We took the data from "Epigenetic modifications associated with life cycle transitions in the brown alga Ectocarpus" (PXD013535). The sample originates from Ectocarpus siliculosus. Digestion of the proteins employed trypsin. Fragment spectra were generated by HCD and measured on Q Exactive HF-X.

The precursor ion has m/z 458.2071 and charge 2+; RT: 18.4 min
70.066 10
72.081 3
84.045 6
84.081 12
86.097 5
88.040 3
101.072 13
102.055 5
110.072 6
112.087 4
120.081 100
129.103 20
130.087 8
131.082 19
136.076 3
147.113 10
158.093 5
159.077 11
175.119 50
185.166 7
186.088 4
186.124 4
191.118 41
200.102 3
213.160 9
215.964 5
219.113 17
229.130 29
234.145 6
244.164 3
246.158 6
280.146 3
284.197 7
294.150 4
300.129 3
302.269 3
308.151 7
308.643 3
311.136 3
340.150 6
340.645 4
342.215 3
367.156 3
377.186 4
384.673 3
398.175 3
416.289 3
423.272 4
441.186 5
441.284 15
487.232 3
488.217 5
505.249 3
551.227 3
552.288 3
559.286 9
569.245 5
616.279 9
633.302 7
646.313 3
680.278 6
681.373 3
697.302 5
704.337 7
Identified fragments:
ion	m/z
y1	147.113
y2	294.150
y3	441.186
y4	569.245
y5	697.302
y6^2+	384.673
b2	219.113
y1-18	129.103
y1-17	130.087
y3-64	377.186
y5-64	633.302
y5-17	680.278
y5-17^2+	340.645
y6-64	704.337
a2	191.118
imm. Q-17	84.045
imm. K-17	84.081
imm. Q	101.072
imm. F	120.081
What it could be: {"FAQQM[Oxidation]M[Oxidation]K": "confident"}
Modified residues: oxidation on M5 and oxidation on M6 | Molecular formula: C38H62N10O12S2 | Mass error: +0.7 ppm | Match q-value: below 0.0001 | Protein: 60S ribosomal protein L31 (Esi_0141_0063, D8LF70) | Protein positions: 42-48 | Precursor neutral mass: 914.400 Da | Order taken from the database: none